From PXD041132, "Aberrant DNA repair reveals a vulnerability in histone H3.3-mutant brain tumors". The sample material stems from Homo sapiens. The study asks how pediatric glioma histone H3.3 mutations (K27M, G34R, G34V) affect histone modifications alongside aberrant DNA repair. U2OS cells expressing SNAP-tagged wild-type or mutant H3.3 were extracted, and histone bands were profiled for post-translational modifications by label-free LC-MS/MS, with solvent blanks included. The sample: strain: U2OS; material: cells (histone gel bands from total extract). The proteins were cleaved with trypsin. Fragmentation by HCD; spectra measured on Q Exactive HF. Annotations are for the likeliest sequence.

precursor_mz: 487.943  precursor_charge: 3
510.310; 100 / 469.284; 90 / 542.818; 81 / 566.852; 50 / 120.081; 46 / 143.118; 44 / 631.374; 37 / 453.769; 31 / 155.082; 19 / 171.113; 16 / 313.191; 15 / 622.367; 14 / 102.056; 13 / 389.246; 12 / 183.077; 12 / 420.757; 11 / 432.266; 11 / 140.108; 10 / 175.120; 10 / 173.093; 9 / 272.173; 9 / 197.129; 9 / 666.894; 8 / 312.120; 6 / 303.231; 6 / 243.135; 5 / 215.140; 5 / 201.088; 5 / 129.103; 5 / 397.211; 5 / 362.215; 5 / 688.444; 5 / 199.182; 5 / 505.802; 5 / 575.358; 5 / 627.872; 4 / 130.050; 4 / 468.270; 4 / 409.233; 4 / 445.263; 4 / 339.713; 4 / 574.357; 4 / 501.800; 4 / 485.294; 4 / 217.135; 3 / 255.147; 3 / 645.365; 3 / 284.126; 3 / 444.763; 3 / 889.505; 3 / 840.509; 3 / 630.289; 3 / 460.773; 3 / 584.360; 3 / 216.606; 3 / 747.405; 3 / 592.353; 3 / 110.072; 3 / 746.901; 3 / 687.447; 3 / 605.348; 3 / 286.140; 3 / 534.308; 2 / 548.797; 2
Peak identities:
102.056,a1
110.072,imm. H
173.093,a2
175.120,y1
183.077,b2-H2O
201.088,b2
215.140,int EI-CO
243.135,int EI
255.147,y2-NH3
272.173,y2
312.120,b3-H2O
339.713,y5 2+
389.246,y6 2+
409.233,y3
444.763,y7-H2O 2+
453.769,y7 2+
501.800,y8-NH3 2+
510.310,y8 2+
566.852,y9 2+
622.367,y10-H2O 2+
631.374,y10 2+
666.894,y11 2+
889.505,y7-NH3
Peptide: EAEILEVLRHPR
Estimated confidence: 99%
Close rivals: n/a
Modified residues: none
Molecular formula: C64H108N20O19
Calculated monoisotopic mass: 1460.8100 Da
Protein: Oxygen-dependent coproporphyrinogen-III oxidase, mitochondrial (CPOX, P36551)
Organism: Homo sapiens
Order not shown by the fragments: L8-R9